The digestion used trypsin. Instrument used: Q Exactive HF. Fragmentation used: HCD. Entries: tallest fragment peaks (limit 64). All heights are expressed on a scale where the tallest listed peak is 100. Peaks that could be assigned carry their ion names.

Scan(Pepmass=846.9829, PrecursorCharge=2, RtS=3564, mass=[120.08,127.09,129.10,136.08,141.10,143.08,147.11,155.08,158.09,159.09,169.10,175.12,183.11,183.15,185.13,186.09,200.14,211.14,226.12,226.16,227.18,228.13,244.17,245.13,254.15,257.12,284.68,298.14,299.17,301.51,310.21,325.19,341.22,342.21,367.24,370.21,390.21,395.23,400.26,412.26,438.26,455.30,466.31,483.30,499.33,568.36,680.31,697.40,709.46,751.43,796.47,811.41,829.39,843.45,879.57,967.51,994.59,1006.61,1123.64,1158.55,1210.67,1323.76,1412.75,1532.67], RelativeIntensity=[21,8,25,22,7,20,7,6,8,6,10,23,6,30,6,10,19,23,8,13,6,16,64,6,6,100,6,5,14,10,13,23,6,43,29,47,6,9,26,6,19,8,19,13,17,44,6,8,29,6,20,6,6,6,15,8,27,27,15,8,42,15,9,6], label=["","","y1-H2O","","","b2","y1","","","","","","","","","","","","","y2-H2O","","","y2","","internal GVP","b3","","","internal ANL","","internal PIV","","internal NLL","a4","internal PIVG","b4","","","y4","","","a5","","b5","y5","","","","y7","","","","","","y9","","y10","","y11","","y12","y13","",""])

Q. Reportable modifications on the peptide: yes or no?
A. Yes, this peptide carries deamidation on N8.

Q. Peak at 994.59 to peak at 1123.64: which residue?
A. Here the gap is 129.05, a match for glutamate (E) with its residue mass of 129.04.

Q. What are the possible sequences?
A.
#1 AANLLSEN[Deamidated]GLPIVGVPK [0.99]

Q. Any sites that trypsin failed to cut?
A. None were missed.

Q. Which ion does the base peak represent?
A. It is b3 at m/z 257.12: the first 3 residues (AAN), charge 1+.

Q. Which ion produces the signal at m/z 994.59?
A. The ion y10 accounts for m/z 994.59: the last 10 residues (NGLPIVGVPK), charge 1+.

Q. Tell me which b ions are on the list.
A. b2, b3, b4 and b5.